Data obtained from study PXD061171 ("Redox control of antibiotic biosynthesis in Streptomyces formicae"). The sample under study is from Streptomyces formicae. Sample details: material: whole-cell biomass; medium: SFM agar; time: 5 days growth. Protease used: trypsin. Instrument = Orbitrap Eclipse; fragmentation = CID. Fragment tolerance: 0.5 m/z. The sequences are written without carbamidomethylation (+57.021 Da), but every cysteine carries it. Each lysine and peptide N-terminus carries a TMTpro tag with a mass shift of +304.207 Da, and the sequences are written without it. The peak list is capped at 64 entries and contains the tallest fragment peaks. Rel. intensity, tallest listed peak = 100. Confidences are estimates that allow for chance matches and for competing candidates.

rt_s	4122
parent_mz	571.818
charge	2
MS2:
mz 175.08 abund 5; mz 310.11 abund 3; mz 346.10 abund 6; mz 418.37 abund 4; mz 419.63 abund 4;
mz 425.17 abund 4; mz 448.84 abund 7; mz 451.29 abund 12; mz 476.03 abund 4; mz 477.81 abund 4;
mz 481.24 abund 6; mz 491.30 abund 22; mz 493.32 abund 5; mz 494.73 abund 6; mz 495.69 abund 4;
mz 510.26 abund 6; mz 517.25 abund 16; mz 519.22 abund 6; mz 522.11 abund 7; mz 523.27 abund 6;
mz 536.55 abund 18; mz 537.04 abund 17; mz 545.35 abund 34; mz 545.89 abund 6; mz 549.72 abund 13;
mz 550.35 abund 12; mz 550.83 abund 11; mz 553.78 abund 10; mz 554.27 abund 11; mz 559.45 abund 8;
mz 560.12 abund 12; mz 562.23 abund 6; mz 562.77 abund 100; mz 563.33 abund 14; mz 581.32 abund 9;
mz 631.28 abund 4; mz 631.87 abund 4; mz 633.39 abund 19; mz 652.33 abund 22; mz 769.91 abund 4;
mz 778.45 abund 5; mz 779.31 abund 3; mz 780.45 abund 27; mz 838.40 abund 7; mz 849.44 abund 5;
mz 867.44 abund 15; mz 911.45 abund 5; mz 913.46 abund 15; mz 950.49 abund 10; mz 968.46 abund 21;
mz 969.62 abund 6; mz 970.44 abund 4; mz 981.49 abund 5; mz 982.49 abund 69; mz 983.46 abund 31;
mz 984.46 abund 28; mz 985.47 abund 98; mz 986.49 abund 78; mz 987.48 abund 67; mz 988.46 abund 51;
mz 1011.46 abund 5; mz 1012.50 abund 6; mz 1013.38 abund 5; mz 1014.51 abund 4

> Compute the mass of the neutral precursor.
The expression (m/z − 1.00728) × 2 evaluates to 1141.621 Da.

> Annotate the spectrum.
175.08,y1
510.26,y4
581.32,y5
652.33,y6
491.30,b1
633.39,b3
780.45,b4
867.44,b5
968.46,b6
346.10,y3-NH3
493.32,y4-NH3
849.44,b5-H2O
950.49,b6-H2O
562.77,parent-H2O++
969.62,b6 iso1

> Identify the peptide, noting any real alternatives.
WAAFSTR (99%)

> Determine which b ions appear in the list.
b1, b3, b4, b5 and b6.

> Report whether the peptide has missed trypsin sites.
No site was missed.

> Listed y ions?
y1, y4, y5 and y6.

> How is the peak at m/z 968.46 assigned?
That's b6 at m/z 968.46, in other words the first 6 residues (WAAFST), charge 1+.